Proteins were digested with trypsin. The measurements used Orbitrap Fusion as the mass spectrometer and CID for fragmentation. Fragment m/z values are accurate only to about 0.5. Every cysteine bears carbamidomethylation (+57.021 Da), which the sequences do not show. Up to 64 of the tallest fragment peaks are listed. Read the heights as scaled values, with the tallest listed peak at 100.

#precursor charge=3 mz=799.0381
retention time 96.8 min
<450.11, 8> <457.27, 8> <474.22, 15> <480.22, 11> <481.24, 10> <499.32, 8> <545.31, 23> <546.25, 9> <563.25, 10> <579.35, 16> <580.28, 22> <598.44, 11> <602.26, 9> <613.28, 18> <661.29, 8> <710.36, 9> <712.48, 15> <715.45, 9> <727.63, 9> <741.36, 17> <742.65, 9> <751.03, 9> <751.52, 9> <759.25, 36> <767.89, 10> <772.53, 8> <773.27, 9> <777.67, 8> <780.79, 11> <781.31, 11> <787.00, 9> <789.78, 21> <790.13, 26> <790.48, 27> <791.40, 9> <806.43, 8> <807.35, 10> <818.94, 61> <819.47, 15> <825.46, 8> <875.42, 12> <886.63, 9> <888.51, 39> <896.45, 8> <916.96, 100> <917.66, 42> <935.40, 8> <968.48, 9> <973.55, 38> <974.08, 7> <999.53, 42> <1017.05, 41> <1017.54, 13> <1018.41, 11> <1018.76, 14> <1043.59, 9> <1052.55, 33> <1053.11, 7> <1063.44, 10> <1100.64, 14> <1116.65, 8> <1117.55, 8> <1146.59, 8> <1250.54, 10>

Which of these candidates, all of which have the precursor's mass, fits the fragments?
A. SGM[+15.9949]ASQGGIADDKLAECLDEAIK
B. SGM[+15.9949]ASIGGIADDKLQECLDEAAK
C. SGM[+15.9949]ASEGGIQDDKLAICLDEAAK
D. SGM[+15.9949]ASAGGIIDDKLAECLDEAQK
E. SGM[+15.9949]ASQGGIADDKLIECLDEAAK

B fits best. How many b and y ions does each candidate match? 5 for A, 14 for B, 7 for C, 7 for D and 7 for E.

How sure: 0.99
Ions assigned: {"y7": 806.43, "y8": 935.40, "y9": 1063.44, "y12^2": 710.36, "y12^3": 474.22, "y13^2": 767.89, "y16^2": 888.51, "y17^2": 916.96, "y18^2": 973.55, "y19^2": 1017.05, "y20^2": 1052.55, "b5": 450.11, "b6": 563.25, "b9": 790.48, "b17^2": 875.42, "b6-H2O": 545.31, "b7-H2O": 602.26, "b9-H2O": 772.53, "b9+i": 791.40}